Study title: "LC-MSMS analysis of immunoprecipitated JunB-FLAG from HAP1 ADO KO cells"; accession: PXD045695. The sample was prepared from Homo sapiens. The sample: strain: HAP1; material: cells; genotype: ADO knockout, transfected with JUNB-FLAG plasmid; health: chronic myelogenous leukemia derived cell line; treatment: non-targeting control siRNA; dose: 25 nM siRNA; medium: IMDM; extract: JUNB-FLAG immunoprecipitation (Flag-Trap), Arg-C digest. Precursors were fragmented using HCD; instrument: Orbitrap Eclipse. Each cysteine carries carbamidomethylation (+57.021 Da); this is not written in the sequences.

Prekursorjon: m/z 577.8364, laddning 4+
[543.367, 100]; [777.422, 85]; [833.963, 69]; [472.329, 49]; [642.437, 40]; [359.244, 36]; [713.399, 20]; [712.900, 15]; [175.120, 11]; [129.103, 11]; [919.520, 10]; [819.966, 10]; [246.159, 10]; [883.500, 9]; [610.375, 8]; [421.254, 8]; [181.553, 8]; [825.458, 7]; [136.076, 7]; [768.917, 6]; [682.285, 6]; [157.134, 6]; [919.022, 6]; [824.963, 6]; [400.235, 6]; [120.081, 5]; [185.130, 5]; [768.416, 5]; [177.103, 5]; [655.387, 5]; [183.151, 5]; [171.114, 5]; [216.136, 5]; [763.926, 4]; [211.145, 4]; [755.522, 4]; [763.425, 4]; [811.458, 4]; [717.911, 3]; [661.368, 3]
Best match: SKKGKLPIVNEDDELVAIIAR
Confidence: secure
Mods: none | Elemental formula: C102H178N28O32 | Intensity explained: 85% | Residues the ladder does not order: S1-K2, K3-L6, P7-D12
Marked peaks:
543.367,y5
777.422,b14^2
833.963,b15^2
472.329,y4
642.437,b6
359.244,y3
713.399,b13^2 isotope
712.900,b13^2
175.120,y1
919.520,b17^2 isotope
246.159,y2
883.500,b16^2
825.458,b15-18^2 isotope
768.917,b14-18^2 isotope
157.134,internal AI-28
919.022,b17^2
824.963,b15-18^2
185.130,internal AI
768.416,b14-18^2
655.387,b12^2
183.151,internal LP-28
171.114,internal VA
216.136,b2
211.145,internal LP
755.522,y7